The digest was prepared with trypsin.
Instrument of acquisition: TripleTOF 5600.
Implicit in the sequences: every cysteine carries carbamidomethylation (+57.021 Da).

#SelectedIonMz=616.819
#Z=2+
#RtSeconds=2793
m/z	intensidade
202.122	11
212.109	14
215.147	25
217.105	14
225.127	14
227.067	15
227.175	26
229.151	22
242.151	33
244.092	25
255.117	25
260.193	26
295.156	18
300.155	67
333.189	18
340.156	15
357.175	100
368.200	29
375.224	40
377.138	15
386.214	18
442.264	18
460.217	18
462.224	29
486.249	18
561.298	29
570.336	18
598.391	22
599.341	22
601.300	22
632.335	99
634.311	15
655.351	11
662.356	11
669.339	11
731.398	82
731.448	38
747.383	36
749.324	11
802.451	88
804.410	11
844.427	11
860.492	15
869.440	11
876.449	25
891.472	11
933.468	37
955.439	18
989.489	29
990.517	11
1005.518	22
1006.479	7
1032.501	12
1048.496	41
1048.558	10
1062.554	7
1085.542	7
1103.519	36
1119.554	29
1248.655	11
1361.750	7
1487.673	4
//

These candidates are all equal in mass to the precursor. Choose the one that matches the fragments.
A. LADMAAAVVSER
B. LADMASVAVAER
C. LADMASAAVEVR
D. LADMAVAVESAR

Best fit: D
Compare the matched b and y ions: 6 for A, 6 for B, 6 for C and 11 for D.

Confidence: firm, 99%
Matched peaks: int. AVA (242.151), b3 (300.155), y3 (333.189), y4 (462.224), y5 (561.298), b6 (601.300), y6 (632.335), y7 (731.398), y8 (802.451), y9 (933.468), y10 (1048.496), y11 (1119.554)